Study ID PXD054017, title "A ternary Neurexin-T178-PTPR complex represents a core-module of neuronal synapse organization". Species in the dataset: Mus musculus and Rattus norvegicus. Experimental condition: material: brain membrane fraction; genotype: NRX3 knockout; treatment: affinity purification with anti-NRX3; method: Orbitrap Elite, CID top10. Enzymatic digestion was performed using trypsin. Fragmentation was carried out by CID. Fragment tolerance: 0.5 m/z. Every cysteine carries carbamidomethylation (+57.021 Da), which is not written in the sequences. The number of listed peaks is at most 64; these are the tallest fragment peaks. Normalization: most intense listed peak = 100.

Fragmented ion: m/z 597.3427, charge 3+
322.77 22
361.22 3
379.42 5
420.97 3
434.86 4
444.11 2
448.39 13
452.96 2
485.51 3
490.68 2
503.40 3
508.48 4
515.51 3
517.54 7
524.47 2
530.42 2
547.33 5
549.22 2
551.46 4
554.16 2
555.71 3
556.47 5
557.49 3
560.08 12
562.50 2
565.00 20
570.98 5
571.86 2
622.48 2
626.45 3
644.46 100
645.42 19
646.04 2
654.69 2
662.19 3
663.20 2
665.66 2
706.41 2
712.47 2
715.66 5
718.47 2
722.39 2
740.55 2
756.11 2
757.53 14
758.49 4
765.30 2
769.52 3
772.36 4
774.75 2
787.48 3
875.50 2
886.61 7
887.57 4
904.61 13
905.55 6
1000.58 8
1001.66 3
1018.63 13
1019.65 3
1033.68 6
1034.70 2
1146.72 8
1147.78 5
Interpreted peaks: {"y6^2+": 322.77, "y3": 361.22, "y4": 448.39, "b5": 485.51, "b11^2+": 517.54, "y5": 547.33, "b6": 556.47, "b12-H2O^2+": 565.00, "b13^2+": 622.48, "y6-H2O": 626.45, "y6": 644.46, "y6 M+1": 645.42, "b15^2+": 715.66, "y7-NH3": 740.55, "y7": 757.53, "y7 M+1": 758.49, "b9-H2O": 769.52, "b9": 787.48, "y8": 904.61, "y8 M+1": 905.55, "b11": 1033.68, "b11 M+1": 1034.70, "b12": 1146.72, "b12 M+1": 1147.78}
Peptide call: KVGSLAGSSVFLPVSVSR
Assignment confidence: 99%
Precursor mass error: -2.0 ppm; Matched intensity: 66%; Bonds covered: 9 of 17; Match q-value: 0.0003; Observed mass: 1789.006 Da; Order not shown by the fragments: K1-L5, G7-S9, V16-R18